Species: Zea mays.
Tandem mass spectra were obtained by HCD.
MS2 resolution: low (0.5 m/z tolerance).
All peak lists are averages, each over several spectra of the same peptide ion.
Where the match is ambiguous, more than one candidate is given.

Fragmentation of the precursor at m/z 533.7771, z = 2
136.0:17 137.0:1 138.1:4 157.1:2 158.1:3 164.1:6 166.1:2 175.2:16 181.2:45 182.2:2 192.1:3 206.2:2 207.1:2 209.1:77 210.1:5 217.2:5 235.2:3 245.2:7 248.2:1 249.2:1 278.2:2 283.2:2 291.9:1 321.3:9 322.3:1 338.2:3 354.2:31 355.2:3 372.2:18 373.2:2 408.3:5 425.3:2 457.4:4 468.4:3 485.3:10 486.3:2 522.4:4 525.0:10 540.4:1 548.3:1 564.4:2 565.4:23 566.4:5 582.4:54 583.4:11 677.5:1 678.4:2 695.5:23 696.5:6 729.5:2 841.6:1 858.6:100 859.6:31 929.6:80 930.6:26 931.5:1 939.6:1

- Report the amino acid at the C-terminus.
  R, that is, arginine.

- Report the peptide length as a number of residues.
  It has 8 residues.

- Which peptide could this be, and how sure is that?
  HAYIPFYR
Conf.: 99%
Competing matches: none close

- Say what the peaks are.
  858.6 (y6); 929.6 (y7); 209.1 (b2); 582.4 (y4); 181.2 (a2); 859.6 (y6 13C); 354.2 (b3-H2O); 930.6 (y7 13C); 695.5 (y5); 565.4 (y4-NH3); 372.2 (b3); 136.0 (imm Y); 175.2 (y1); 583.4 (y4 13C); 525.0 (p-H2O^2+); 485.3 (y3 or b4); 321.3 (y2-NH3); 696.5 (y5 13C); 566.4 (y4-NH3 13C); 457.4 (a4); 158.1 (y1-NH3); 338.2 (y2); 678.4 (y5-NH3); 157.1 (y1-H2O); 373.2 (b3 13C); 729.5 (b6)

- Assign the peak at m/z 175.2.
  m/z 175.2 is assigned as y1, that is, the last residue (R), charge 1+.

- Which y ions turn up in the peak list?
  y1, y2, y4, y5, y6 and y7.

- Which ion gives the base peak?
  m/z 858.6 is labelled y6, which refers to the last 6 residues (YIPFYR), charge 1+.